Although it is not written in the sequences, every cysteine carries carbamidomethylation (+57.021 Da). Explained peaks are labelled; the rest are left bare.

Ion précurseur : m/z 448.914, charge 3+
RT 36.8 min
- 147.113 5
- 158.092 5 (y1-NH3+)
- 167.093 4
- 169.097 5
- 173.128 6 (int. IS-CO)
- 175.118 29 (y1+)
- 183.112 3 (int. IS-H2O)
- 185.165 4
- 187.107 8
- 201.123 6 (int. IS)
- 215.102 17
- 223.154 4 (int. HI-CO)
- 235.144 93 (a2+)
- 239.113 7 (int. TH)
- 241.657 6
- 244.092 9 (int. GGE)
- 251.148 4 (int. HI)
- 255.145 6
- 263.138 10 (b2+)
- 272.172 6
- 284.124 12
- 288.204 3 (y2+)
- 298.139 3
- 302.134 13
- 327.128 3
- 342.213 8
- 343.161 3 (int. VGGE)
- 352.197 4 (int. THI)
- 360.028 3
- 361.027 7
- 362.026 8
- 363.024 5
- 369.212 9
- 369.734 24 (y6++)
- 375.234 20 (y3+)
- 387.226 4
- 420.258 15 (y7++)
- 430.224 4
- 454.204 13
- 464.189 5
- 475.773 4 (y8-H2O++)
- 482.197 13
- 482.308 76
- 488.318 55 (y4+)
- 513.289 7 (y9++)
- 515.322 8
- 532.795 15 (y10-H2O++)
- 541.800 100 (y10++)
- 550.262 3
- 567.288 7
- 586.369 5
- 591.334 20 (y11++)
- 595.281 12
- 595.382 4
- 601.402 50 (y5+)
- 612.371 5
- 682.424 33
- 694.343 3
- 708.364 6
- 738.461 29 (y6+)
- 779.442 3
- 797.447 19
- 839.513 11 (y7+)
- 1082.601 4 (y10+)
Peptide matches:
* YVGGETHIISIR (confidence 0.99)
Elemental formula: C60H97N17O18
Backbone bonds with an ion: 10 of 11
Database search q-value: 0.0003
Residues whose order the peaks leave open: G4-E5

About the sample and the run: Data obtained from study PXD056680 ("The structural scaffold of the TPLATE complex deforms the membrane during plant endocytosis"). The sample was prepared from Arabidopsis thaliana. Protein digestion was performed with trypsin.